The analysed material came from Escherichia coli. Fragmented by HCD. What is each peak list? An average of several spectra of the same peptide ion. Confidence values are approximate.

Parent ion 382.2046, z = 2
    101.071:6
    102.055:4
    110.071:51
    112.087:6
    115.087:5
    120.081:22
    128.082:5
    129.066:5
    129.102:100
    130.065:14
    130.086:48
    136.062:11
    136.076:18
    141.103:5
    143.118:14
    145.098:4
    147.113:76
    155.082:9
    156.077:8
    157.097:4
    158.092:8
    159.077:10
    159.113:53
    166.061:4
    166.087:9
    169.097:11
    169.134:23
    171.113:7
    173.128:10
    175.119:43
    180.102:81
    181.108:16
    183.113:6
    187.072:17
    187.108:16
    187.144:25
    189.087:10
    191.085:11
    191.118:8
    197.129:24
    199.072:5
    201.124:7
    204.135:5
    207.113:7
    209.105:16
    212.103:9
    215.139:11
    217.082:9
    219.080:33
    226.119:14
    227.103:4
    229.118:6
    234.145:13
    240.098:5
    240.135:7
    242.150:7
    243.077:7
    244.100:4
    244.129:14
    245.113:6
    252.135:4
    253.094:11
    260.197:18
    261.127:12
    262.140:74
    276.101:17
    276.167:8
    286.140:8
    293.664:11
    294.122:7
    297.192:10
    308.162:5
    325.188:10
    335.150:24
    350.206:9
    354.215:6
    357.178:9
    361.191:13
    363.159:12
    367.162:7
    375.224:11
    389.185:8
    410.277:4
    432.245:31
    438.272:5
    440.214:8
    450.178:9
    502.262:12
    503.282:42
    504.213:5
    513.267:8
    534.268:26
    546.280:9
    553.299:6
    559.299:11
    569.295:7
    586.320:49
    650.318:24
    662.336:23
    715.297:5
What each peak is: 147.113 is y1 +K, 262.140 is y2 +D, 375.224 is y3 +I, 432.245 is y4 +G, 503.282 is y5 +A, 650.318 is y6 +M[Oxidation], 261.127 is b2 +IM[Oxidation], 389.185 is b4 +AG, 129.102 is y1-H2O, 130.086 is y1-NH3, 244.129 is y2-H2O, 245.113 is y2-NH3, 586.320 is y6-CH4SO, 197.129 is b2-CH4SO, 325.188 is b4-CH4SO, 438.272 is b5-CH4SO, 553.299 is b6-CH4SO, 361.191 is a4, 350.206 is p-CH4SO++, 242.150 is internal-AGI, 276.101 is internal-M[Oxidation]AG, 286.140 is internal-GID, 357.178 is internal-AGID
Proposed peptide: IM[Oxidation]AGIDK, probability 99%
Mods: oxidation on M2
Molecular formula: C32H58N8O11S
Intensity explained: 38%
Species: Escherichia coli